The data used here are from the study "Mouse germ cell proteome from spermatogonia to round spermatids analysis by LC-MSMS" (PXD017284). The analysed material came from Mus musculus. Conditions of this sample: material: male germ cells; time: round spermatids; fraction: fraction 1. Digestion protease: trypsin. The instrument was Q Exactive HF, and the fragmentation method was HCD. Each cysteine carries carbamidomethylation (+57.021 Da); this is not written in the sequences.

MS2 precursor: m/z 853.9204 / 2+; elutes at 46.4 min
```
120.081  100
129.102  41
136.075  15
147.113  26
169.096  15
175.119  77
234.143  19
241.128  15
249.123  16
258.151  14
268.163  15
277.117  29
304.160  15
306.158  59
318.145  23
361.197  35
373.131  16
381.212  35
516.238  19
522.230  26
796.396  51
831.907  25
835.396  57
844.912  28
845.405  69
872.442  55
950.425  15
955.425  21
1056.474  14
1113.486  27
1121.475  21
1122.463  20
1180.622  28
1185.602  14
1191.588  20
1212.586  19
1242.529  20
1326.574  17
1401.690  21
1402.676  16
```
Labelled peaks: y1 (175.12) | b2-17 (241.13) | b2 (258.15) | y2 (306.16) | b4 (516.24) | y4 (522.23) | y7 (835.40) | prec-18(2+) (844.91) | prec-17(2+) (845.41) | b7 (872.44) | y8 (950.43) | b10 (1185.60) | y10 (1191.59) | b12 (1401.69)
Top hit: TREELKDALESEMR
Confidence in the match: very high
Mods: none
Elemental formula: C69H119N21O27S
Theoretical neutral mass: 1705.8305 Da
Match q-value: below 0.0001
Protein's organism: Mus musculus
Neutral mass: 1705.826 Da
Order not shown by the fragments: T1-R2, L5-K6, A8-E10, S11-E12